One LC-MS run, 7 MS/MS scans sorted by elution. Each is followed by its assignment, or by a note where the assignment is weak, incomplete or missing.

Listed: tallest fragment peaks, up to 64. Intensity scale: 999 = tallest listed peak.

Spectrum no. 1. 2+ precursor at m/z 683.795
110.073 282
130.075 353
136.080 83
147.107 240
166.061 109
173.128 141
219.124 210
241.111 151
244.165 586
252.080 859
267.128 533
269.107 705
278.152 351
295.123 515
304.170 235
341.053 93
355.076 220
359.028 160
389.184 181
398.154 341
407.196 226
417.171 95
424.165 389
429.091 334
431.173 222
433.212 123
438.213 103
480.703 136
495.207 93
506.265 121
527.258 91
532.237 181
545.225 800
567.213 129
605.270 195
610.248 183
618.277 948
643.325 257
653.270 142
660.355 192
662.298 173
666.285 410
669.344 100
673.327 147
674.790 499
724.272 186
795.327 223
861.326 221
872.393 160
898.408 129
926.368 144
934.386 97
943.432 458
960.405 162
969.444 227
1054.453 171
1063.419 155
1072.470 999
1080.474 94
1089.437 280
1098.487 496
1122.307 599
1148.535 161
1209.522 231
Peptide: (+26.02)-MHEANDHVEMK, 40%
Precursor neutral mass: 1365.575 Da
Explained peaks:
278.15 → y2
407.20 → y3
506.27 → y4
643.33 → y5
872.39 → y7
943.43 → y8
1072.47 → y9
1209.52 → y10
605.27 → y10++
295.12 → b2
424.17 → b3
495.21 → b4
724.27 → b6
861.33 → b7
431.17 → b7++
960.41 → b8
480.70 → b8++
1089.44 → b9
545.23 → b9++
389.18 → y3-H2O
1054.45 → y9-H2O
267.13 → a2
674.79 → parent-H2O++
110.07 → immonium H

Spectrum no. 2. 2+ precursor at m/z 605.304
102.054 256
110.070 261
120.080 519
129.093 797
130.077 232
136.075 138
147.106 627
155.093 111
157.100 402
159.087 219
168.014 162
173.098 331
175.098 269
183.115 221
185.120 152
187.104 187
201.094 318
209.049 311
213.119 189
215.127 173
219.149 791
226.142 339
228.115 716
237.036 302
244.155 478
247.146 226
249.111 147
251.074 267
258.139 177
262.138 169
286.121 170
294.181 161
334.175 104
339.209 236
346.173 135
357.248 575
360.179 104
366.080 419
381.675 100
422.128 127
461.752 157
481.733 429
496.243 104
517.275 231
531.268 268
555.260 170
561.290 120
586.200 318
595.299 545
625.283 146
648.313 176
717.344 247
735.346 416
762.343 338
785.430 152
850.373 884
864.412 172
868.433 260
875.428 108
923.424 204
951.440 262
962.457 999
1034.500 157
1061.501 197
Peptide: FVSLHEAYDK selected as M+1, 99%
Mods: none | Cleavages seen: 7 of 9 | Protein match: purine-nucleoside phosphorylase (HPBE_LOCUS23247, A0A183GKM8) | Species: Heligmosomoides polygyrus | Precursor neutral mass: 1208.593 Da (M+1 peak) | Residues whose order the peaks leave open: A7-Y8, D9-K10
Explained peaks:
262.14 → y2
496.24 → y4
625.28 → y5
762.34 → y6
381.68 → y6++
875.43 → y7
962.46 → y8
481.73 → y8++
531.27 → y9++
247.15 → b2
334.18 → b3
219.15 → a2
102.05 → immonium E
110.07 → immonium H
120.08 → immonium F
136.08 → immonium Y

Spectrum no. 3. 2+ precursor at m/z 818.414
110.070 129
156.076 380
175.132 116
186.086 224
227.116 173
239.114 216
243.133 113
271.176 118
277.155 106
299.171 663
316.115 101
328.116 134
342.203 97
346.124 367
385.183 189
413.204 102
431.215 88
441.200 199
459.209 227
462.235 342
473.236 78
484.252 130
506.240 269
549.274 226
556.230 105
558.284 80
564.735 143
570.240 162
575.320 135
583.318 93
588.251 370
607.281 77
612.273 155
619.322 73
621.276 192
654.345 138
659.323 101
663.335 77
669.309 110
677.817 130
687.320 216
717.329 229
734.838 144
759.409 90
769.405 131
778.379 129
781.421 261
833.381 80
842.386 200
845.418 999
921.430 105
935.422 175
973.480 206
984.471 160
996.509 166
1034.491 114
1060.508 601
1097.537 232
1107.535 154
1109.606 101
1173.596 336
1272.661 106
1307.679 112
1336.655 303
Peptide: NALYLSQPELPM(+15.99)SR selected as M+1, 80%; NALYLSQPELP(+15.99)MSR selected as M+1, 20%
Protein match: Peptidase_M13_N domain-containing protein (HPBE_LOCUS7969, A0A3P7XJ53) | Species: Heligmosomoides polygyrus | Precursor neutral mass: 1634.813 Da (M+1 peak)
Explained peaks, taking the likeliest candidate:
506.24 → y4
619.32 → y5
845.42 → y7
973.48 → y8
1060.51 → y9
1173.60 → y10
1336.66 → y11
186.09 → b2
299.17 → b3
462.24 → b4
575.32 → b5
781.42 → y7-CH4SO
996.51 → y9-CH4SO
1272.66 → y11-CH4SO
271.18 → a3

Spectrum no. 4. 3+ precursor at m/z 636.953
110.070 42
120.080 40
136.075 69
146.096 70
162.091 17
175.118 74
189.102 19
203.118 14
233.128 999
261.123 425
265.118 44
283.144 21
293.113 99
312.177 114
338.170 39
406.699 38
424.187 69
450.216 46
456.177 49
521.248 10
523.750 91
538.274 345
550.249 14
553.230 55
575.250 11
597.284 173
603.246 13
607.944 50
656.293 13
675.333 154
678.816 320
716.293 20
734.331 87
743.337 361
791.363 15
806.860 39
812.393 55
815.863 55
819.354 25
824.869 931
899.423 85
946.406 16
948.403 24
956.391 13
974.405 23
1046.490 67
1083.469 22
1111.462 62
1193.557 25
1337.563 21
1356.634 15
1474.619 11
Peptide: (+26.02)-SFYEYFFSHHPEHR, 80%
Precursor neutral mass: 1907.837 Da
Explained peaks:
175.12 → y1
312.18 → y2
538.27 → y4
675.33 → y5
338.17 → y5++
812.39 → y6
406.70 → y6++
899.42 → y7
450.22 → y7++
1046.49 → y8
523.75 → y8++
1193.56 → y9
597.28 → y9++
1356.63 → y10
678.82 → y10++
743.34 → y11++
824.87 → y12++
550.25 → y12+++
261.12 → b2
424.19 → b3
553.23 → b4
716.29 → b5
521.25 → y4-NH3
734.33 → y11-H2O++
815.86 → y12-H2O++
233.13 → a2
265.12 → internal YE-CO
293.11 → internal YE
456.18 → internal YEY
603.25 → internal FYEY
110.07 → immonium H
120.08 → immonium F
136.08 → immonium Y

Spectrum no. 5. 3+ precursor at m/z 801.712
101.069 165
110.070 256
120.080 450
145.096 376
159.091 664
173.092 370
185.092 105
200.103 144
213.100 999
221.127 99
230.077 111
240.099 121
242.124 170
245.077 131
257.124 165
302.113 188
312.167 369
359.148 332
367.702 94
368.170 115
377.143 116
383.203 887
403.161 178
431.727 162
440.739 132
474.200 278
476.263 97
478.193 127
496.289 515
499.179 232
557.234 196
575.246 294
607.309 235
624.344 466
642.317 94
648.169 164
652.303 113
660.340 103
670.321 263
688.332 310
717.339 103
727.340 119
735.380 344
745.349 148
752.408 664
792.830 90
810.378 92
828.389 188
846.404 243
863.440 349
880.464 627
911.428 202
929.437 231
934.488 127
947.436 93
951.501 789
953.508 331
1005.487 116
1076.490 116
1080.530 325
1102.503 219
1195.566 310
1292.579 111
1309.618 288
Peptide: TAWDTLGTTFNDEAQQQLAVHG, 99%
Mods: none | Cleavages seen: 18 of 21 | Protein match: GLOBIN domain-containing protein (HPBE_LOCUS7986, A0A183FL83) | Species: Heligmosomoides polygyrus | Precursor neutral mass: 2402.114 Da | Residues whose order the peaks leave open: T1-A2, W3-D4, H21-G22
Explained peaks:
213.10 → y2
312.17 → y3
383.20 → y4
496.29 → y5
624.34 → y6
752.41 → y7
880.46 → y8
440.74 → y8++
951.50 → y9
476.26 → y9++
1080.53 → y10
1195.57 → y11
1309.62 → y12
173.09 → b2
474.20 → b4
575.25 → b5
688.33 → b6
745.35 → b7
846.40 → b8
947.44 → b9
607.31 → y6-NH3
735.38 → y7-NH3
863.44 → y8-NH3
934.49 → y9-NH3
1292.58 → y12-NH3
557.23 → b5-H2O
670.32 → b6-H2O
727.34 → b7-H2O
828.39 → b8-H2O
929.44 → b9-H2O
1076.49 → b10-H2O
145.10 → a2
660.34 → a6
200.10 → internal AQ
230.08 → internal ND
245.08 → internal DE
257.12 → internal QQ
302.11 → internal WD
377.14 → internal FND
403.16 → internal WDT
478.19 → internal TFND
110.07 → immonium H
120.08 → immonium F
159.09 → immonium W

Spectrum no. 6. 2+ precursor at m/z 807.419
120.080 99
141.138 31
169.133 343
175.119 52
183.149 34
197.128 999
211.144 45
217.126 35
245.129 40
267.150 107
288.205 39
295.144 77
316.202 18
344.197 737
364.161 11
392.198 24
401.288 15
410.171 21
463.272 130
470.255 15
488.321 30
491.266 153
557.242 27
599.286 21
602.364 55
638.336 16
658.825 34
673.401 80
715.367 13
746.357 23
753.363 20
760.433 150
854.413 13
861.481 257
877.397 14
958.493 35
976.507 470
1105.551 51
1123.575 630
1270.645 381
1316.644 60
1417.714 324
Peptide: (+26.02)-VAFFFDTSANSLLR, 85%
Mods: an acetaldehyde adduct on the N-terminus | Cleavages seen: 12 of 13 | Protein match: ZnMc domain-containing protein (HPBE_LOCUS19365, A0A183GBA5) | Species: Heligmosomoides polygyrus | Precursor neutral mass: 1612.823 Da | Residues whose order the peaks leave open: V1-A2
Explained peaks:
175.12 → y1
288.21 → y2
401.29 → y3
488.32 → y4
602.36 → y5
673.40 → y6
760.43 → y7
861.48 → y8
976.51 → y9
1123.58 → y10
1270.65 → y11
1417.71 → y12
197.13 → b2
344.20 → b3
491.27 → b4
638.34 → b5
753.36 → b6
854.41 → b7
958.49 → y9-H2O
169.13 → a2
316.20 → a3
463.27 → a4
267.15 → internal FF-CO
295.14 → internal FF
410.17 → internal FFD
557.24 → internal FFFD
120.08 → immonium F

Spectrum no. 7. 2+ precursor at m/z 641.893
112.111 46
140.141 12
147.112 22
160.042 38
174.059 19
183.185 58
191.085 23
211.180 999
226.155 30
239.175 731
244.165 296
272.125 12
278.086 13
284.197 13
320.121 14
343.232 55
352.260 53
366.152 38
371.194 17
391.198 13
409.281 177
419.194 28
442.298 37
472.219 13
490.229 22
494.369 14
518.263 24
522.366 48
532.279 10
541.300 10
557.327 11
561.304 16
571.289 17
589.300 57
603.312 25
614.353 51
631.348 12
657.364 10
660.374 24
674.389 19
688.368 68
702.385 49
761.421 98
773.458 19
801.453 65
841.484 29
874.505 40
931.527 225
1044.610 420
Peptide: (+26.02)-IVIGLFGDVVPK, 85%
Mods: an acetaldehyde adduct on the N-terminus | Cleavages seen: 10 of 11 | Protein match: Peptidyl-prolyl cis-trans isomerase (HPBE_LOCUS18682, A0A183G9Q2) | Species: Heligmosomoides polygyrus | Precursor neutral mass: 1281.771 Da | Residues whose order the peaks leave open: I1-V2
Explained peaks:
147.11 → y1
244.17 → y2
343.23 → y3
442.30 → y4
557.33 → y5
614.35 → y6
761.42 → y7
874.51 → y8
931.53 → y9
1044.61 → y10
239.18 → b2
352.26 → b3
409.28 → b4
522.37 → b5
841.48 → b8
226.16 → y2-H2O
112.11 → a1
211.18 → a2
494.37 → a5
272.13 → internal GDV
284.20 → internal IGL
371.19 → internal GDVV
419.19 → internal FGDV

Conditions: Source species: Heligmosomoides polygyrus bakeri. Conditions of this sample: material: excretory-secretory products; time: L4 stage (6 days post infection). Proteins were proteolysed with trypsin. The spectra were recorded on LTQ Orbitrap Elite.